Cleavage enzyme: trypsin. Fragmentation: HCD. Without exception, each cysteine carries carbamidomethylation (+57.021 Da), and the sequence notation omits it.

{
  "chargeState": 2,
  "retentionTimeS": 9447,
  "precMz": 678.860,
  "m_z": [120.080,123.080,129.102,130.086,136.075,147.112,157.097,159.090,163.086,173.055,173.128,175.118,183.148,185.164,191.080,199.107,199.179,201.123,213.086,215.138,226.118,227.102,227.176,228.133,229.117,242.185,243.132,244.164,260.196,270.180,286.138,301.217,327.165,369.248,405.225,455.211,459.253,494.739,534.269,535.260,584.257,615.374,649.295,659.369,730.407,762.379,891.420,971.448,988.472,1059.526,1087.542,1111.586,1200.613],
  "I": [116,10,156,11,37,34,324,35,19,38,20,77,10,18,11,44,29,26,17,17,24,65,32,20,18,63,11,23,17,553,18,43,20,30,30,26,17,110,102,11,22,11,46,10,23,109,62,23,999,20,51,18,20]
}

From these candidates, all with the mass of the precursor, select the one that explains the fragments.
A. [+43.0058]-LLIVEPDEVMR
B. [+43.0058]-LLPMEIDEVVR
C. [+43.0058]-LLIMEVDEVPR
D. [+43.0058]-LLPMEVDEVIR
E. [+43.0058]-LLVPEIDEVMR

E, [+43.0058]-LLVPEIDEVMR. How many b and y ions does each candidate match? 8 for A, 6 for B, 5 for C, 6 for D and 12 for E.

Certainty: almost certain, 99%
Assigned peaks: a1 129.102, b1 157.097, y1 175.118, internal-PE-CO 199.107, internal-ID-CO 201.123, internal-EI-CO 215.138, internal-PE 227.102, internal-ID 229.117, a2 242.185, internal-EI 243.132, b2 270.180, b3 369.248, y3 405.225, internal-PEID 455.211, y8²⁺ 494.739, y4 534.269, internal-PEIDE 584.257, y5 649.295, y6 762.379, y7 891.420, y8-NH3 971.448, y8 988.472, y9 1087.542